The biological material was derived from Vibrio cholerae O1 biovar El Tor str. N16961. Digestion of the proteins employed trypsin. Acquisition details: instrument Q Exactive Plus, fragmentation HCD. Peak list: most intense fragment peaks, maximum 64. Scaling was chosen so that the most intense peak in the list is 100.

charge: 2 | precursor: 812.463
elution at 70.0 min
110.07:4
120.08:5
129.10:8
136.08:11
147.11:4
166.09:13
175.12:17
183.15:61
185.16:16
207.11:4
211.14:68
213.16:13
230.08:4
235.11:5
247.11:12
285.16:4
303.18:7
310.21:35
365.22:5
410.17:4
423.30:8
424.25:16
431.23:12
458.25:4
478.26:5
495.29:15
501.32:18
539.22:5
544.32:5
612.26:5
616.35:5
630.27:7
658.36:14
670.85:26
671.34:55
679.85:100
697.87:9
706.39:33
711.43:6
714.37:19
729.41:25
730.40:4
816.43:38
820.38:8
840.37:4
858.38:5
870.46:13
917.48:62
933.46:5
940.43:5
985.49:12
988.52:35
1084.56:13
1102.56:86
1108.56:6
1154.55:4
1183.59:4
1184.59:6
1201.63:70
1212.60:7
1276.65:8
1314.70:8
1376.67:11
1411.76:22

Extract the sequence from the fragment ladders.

Precursor: m/z 812.463; charge: 2+; neutral mass: 1622.911 Da.

For the y series, read from the C-terminus and start from water plus a proton (19.018):
y1 175.12: +156.10 = R
y2 303.18: +128.06 = Q
y3 431.23: +128.05 = Q
y4 544.32: +113.09 = L/I
y5 658.36: +114.04 = N
y7 816.43: +158.07 = possibly A + S, or G + T (order not shown)
y8 917.48: +101.05 = T
y9 988.52: +71.04 = A
y10 1102.56: +114.04 = N
y11 1201.63: +99.07 = V
y12 1314.70: +113.07 = L/I
y13 1411.76: +97.06 = P
Remainder from the last y ion to MH+: 212.16 = possibly L/I + V (order not shown)

With a proton (1.007) as the starting point, the b ladder from the N-terminus reads:
b2 213.16: +212.15 = possibly L/I + V (order not shown)
b3 310.21: +97.05 = P
b4 423.30: +113.09 = L/I

From these steps alone: (212.15 Da)PLVNAT(158.07 Da)NLQQR. Any L could be I.

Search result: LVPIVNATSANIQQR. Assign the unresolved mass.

212.15: LV, 212.152 by calculation
158.07: SA, 158.069 by calculation
Peptide mass: 1622.910 Da (calculated).

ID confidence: secure
Matched peaks:
y1 175.12
y2 303.18
y3 431.23
y4 544.32
y5 658.36
y7 816.43
y8 917.48
y9 988.52
y10 1102.56
y11 1201.63
y12 1314.70
y13 1411.76
y13^2+ 706.39
b2 213.16
b3 310.21
b4 423.30
y11-NH3 1184.59
y13-NH3^2+ 697.87
a2 185.16
int PI-CO 183.15
int PI 211.14
int VNA 285.16
int PIVN 424.25
int PIVNA 495.29